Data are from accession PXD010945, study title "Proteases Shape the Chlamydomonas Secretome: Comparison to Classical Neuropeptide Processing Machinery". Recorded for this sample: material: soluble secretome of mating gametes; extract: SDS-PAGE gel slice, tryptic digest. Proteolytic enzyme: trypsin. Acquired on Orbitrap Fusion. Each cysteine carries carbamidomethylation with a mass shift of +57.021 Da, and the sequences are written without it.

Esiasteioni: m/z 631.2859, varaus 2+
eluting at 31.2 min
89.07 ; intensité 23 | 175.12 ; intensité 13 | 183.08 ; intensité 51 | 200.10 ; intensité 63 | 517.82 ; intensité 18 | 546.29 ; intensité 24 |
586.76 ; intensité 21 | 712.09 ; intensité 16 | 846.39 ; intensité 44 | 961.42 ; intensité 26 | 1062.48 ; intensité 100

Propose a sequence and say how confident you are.
AQTDANDELER - firm

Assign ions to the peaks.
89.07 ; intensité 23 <unassigned> | 175.12 ; intensité 13 <y1> | 183.08 ; intensité 51 <b2-NH3> | 200.10 ; intensité 63 <b2> | 517.82 ; intensité 18 <unassigned> | 546.29 ; intensité 24 <y4> |
586.76 ; intensité 21 <y10-H2O²⁺> | 712.09 ; intensité 16 <unassigned> | 846.39 ; intensité 44 <y7> | 961.42 ; intensité 26 <y8> | 1062.48 ; intensité 100 <y9>

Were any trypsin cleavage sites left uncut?
Zero missed sites.